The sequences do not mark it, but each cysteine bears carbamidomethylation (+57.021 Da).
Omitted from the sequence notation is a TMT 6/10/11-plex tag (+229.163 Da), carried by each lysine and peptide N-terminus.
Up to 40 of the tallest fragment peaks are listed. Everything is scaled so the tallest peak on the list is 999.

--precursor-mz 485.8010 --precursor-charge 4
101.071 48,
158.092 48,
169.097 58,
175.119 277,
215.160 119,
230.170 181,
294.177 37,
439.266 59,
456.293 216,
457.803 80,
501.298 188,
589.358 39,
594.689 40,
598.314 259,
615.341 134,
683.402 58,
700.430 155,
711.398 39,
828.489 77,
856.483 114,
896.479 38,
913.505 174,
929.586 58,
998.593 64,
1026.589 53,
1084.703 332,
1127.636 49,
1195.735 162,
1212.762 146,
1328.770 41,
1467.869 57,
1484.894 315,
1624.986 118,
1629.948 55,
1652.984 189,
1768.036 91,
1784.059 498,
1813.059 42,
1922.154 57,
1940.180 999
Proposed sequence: RDNIQGITKPAIR, almost certain, 99%
Modifications: only the fixed ones; Elemental formula: C79[13C]8H152N24[15N]2O23; Mass error: +0.8 ppm; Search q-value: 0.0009; Neutral mass: 1939.175 Da; Termini: one end was not made by the enzyme
Interpreted peaks: 101.071 [immonium Q] | 158.092 [y1-17] | 169.097 [int. PA] | 175.119 [y1] | 230.170 [cleaved tag] | 439.266 [y4-17] | 456.293 [y4] | 457.803 [y6^2] | 501.298 [b2] | 589.358 [b12^3] | 598.314 [b3-17] | 615.341 [b3] | 711.398 [b4-17] | 828.489 [a5] | 856.483 [b5] | 896.479 [b6-17] | 913.505 [b6] | 998.593 [a7] | 1026.589 [b7] | 1084.703 [y8] | 1127.636 [b8] | 1195.735 [y9-17] | 1212.762 [y9] | 1467.869 [b9-17] | 1484.894 [b9] | 1624.986 [a11] | 1652.984 [b11] | 1940.180 [precursor]

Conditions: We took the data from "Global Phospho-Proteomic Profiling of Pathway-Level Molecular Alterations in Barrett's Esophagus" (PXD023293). The origin of the sample is Homo sapiens. Recorded for this sample: material: esophageal biopsy; multiplexed: Barrett's esophagus, paired adjacent normal and non-Barrett's control biopsies. Protease: trypsin. Measured on Q Exactive HF-X. Note that fragments of known charge are reported as if singly charged.